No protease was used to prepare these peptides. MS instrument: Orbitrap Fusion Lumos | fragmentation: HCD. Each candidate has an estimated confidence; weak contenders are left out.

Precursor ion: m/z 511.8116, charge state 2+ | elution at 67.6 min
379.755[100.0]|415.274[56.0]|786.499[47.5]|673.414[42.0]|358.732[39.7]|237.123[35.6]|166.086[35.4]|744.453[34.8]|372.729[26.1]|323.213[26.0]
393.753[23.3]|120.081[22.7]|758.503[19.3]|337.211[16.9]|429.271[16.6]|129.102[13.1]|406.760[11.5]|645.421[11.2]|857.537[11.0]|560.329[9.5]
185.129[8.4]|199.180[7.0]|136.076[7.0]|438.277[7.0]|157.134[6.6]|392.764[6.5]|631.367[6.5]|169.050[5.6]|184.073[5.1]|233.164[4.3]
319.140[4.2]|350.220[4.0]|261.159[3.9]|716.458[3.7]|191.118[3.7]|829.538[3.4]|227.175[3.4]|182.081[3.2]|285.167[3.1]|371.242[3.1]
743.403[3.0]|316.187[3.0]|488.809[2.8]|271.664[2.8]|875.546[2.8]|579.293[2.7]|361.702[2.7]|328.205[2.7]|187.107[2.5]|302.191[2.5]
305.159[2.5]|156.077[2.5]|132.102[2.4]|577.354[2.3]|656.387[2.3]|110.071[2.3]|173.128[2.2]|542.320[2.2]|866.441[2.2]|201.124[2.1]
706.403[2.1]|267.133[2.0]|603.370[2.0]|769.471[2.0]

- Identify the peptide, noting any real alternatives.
  * GARKFLIAF 99%

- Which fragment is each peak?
  b7 786.50
b6 673.41
y2 237.12
y1 166.09
b7^2 393.75
imm. F 120.08
a7 758.50
b6^2 337.21
b8^2 429.27
a6 645.42
b8 857.54
b5 560.33
a8 829.54
b3 285.17
b5-H2O^2 271.66
b6-H2O^2 328.21
b6-NH3 656.39
b5-H2O 542.32
b7-NH3 769.47

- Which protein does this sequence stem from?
  Formimidoyltransferase-cyclodeaminase (FTCD, O95954), residues 177 to 185.

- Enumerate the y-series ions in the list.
  y1 and y2.

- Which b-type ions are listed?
  b3, b5, b6, b7 and b8.

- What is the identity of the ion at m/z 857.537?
  It is b8 at m/z 857.537: the first 8 residues (GARKFLIA), charge 1+.